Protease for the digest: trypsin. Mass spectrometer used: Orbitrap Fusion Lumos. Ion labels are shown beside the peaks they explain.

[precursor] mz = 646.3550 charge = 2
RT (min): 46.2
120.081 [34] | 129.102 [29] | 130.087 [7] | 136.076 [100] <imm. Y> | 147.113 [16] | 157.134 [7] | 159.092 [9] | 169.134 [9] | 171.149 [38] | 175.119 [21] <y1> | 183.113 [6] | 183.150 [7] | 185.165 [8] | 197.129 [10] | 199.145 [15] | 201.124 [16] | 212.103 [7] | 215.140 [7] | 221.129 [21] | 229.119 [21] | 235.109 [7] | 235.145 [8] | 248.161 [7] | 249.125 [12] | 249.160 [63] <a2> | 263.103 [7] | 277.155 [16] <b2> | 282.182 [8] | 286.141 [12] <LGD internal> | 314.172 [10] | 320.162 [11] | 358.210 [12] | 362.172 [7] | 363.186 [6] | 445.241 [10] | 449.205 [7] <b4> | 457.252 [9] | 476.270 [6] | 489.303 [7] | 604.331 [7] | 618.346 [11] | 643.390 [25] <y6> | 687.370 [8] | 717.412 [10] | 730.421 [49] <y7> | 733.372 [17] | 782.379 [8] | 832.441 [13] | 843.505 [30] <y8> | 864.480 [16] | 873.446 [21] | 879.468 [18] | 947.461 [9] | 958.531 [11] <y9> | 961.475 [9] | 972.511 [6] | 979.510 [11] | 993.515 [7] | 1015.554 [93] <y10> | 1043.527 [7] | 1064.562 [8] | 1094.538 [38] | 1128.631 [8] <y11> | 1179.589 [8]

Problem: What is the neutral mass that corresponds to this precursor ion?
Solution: Applying (m/z − 1.00728) × 2 yields 1290.695 Da.

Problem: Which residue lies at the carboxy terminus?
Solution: Arginine, symbol R.

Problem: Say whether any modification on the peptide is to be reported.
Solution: No, nothing to report.

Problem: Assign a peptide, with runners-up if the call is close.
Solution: YLGDLSGGQILR, very high, 99%

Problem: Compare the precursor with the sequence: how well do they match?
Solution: +1.7 ppm, based on a calculated m/z of 646.3539.

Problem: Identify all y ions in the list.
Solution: y1, y6, y7, y8, y9, y10 and y11.

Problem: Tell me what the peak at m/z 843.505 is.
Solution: The identity of the m/z 843.505 peak is y8: the last 8 residues (LSGGQILR), charge 1+.

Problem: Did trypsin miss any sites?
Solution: No.